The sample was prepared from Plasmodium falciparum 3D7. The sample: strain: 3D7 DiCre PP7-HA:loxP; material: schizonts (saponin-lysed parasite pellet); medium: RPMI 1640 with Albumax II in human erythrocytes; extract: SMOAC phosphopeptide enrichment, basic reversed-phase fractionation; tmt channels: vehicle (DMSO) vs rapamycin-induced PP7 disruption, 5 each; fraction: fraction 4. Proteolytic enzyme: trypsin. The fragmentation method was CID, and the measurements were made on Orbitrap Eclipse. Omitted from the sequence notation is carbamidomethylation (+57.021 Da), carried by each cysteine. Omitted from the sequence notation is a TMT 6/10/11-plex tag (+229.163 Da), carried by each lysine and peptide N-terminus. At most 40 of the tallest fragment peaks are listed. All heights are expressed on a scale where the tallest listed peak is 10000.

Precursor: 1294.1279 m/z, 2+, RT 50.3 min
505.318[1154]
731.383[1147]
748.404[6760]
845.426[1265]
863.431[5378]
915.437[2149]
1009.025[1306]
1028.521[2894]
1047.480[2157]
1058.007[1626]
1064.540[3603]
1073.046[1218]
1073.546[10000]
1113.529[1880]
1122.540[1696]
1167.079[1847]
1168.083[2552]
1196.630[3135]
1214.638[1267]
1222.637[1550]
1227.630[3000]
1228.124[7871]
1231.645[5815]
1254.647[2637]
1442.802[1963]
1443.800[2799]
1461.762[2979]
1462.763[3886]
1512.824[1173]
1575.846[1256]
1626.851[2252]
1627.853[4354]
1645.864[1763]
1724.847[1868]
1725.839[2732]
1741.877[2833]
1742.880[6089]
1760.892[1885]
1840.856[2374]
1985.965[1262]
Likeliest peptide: DENVNNIGKS[Phospho]DDNEEK 0.90
Mods: phosphorylation on S10
Formula: C95[13C]12H175N25[15N]3O43P
Precursor mass error: -0.3 ppm
Protein match: peptidylprolyl isomerase (PF3D7_0812500, Q8IAW1)
Residues: 116-131
Precursor neutral mass: 2586.241 Da
Labelled peaks: {"505.32": "y2", "731.38": "y4-NH3", "748.40": "y4", "845.43": "y5-H2O", "863.43": "y5", "915.44": "b6", "1028.52": "b7", "1047.48": "y7-H3PO4", "1073.05": "y15-H3PO4++", "1113.53": "y15-NH3++", "1442.80": "b9", "1443.80": "b9 isotope", "1461.76": "y9-H3PO4", "1462.76": "y9-H3PO4 isotope", "1626.85": "b11-H3PO4", "1627.85": "b11-H3PO4 isotope", "1741.88": "b12-H3PO4"}